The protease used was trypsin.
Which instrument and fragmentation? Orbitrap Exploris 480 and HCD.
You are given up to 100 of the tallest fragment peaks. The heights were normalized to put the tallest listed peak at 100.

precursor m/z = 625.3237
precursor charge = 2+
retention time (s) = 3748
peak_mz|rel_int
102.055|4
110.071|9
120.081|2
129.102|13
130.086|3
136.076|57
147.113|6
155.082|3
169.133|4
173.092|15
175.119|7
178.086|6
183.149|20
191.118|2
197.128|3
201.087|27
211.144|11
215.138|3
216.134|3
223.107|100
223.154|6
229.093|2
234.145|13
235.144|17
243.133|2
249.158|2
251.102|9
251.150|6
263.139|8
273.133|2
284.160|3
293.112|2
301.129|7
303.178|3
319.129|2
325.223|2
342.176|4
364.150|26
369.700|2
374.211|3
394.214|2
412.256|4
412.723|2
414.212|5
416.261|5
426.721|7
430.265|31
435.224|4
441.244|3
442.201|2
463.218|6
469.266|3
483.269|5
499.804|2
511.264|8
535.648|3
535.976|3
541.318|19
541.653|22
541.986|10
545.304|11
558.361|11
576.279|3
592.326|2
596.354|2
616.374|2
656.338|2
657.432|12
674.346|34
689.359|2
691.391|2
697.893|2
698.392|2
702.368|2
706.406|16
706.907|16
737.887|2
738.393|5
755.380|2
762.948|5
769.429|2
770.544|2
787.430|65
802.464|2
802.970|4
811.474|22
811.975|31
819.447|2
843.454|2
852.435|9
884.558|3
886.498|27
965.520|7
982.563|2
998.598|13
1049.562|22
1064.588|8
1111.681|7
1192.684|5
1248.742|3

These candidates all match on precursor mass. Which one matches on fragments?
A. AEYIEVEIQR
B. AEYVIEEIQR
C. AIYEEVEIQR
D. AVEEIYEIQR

Candidate B: AEYVIEEIQR. Ion matches (b and y): 8 for A, 12 for B, 4 for C and 4 for D.

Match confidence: secure, 99%
Ion assignments: imm. E (102.055), imm. Y (136.076), a2 (173.092), y1 (175.119), b2 (201.087), y2 (303.178), b3 (364.150), y6^2+ (394.214), y3 (416.261), a4 (435.224), b4 (463.218), y4 (545.304), y5-18 (656.338), y5 (674.346), y6 (787.430), y7 (886.498), y8 (1049.562)